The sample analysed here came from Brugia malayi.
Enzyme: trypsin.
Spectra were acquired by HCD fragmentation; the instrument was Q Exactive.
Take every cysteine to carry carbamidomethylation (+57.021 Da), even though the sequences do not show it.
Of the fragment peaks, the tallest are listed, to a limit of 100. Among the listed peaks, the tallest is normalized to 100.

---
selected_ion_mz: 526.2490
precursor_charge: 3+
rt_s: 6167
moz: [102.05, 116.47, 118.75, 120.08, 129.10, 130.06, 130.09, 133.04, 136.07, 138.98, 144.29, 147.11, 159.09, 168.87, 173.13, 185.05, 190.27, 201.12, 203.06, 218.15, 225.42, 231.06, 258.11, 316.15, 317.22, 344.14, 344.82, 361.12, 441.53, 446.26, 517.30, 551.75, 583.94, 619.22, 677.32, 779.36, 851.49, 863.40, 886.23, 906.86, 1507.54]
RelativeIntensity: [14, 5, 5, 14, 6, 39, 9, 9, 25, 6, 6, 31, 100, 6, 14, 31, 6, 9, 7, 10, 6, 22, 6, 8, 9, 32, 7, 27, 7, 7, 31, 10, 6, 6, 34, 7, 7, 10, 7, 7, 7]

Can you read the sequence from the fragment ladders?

The uncharged mass of the precursor at m/z 526.2490 (3+) is 1575.725 Da.

y ions read from the C-terminal end; the starting point is water plus a proton (19.018):
y1 147.11: +128.09 = K
y2 218.15: +71.04 = A
y3 317.22: +99.07 = V
y4 446.26: +129.04 = E
y5 517.30: +71.04 = A
y6 677.32: +160.02 = C(+57.02)
y7 863.40: +186.08 = W
The gap from the last y ion to the whole peptide (MH+) is 713.33, which corresponds to an unassigned stretch

b ladder from the N-terminus, baseline proton = 1.007:
b2 231.06: +230.05 = possibly D + D
b3 344.14: +113.08 = L/I

From b 344.14, y 863.40 and the neutral mass: 370.20 = an unassigned stretch

Together the steps give [230.05]L[370.20]WCAEVAK, with each open stretch written as its mass. L is written for L/I.

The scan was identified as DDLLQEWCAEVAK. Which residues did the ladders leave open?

230.05 Da is DD, whose residues add up to 230.054.
370.20 Da is LQE, whose residues add up to 370.185.
Calculated mass 1575.724 Da; observed 1575.725 Da.

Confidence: high
Peak labels:
y1: 147.11
y2: 218.15
y3: 317.22
y4: 446.26
y5: 517.30
y6: 677.32
y7: 863.40
b2: 231.06
b3: 344.14
y1-18: 129.10
y1-17: 130.09
y2-17: 201.12
y9-18(2+): 551.75
a2: 203.06
a3: 316.15
int(QE): 258.11
int(CAE): 361.12
imm E: 102.05
imm C(cam): 133.04
imm W: 159.09